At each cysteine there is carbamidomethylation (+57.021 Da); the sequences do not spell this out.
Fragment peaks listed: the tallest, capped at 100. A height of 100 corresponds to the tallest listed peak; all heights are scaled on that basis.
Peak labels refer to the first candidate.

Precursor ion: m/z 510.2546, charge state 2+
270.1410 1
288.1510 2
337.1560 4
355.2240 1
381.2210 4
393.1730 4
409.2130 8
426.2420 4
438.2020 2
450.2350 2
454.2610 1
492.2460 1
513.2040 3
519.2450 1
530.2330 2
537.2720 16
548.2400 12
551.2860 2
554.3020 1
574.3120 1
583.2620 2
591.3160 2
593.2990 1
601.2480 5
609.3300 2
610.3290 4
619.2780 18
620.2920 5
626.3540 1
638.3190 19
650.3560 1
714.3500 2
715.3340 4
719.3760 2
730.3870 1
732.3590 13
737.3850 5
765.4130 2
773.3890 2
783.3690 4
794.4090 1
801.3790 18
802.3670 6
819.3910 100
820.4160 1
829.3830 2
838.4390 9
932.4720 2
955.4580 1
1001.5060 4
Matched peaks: y7 at 819.3910, y5 at 619.2780, y7-H2O at 801.3790, y6 at 732.3590, y4 at 548.2400, b8 at 838.4390, int. SLAH at 409.2130, y7-NH3 at 802.3670, b7 at 737.3850, y6-NH3 at 715.3340, int. AHQ at 337.1560, y3-H2O at 393.1730, y4-H2O at 530.2330, y8 at 932.4720, b7-H2O at 719.3760, y6-H2O at 714.3500, int. AHQT at 438.2020, b6 at 609.3300, b6-H2O at 591.3160, b3 at 288.1510, b3-H2O at 270.1410, b8-H2O at 820.4160, b5-H2O at 454.2610
Peptide matches:
- SLSLAHQTY [99%]
Calculated monoisotopic mass: 1018.5084 Da; Mass error: -13.4 ppm; Bond coverage: 8 of 8; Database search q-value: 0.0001; Observed mass: 1018.495 Da

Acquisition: The sample was sourced from Periconia digitata. The sample: strain: Y3 (CNCM I-4278); material: mycelium. Digested with trypsin. For these measurements the instrument was timsTOF Pro.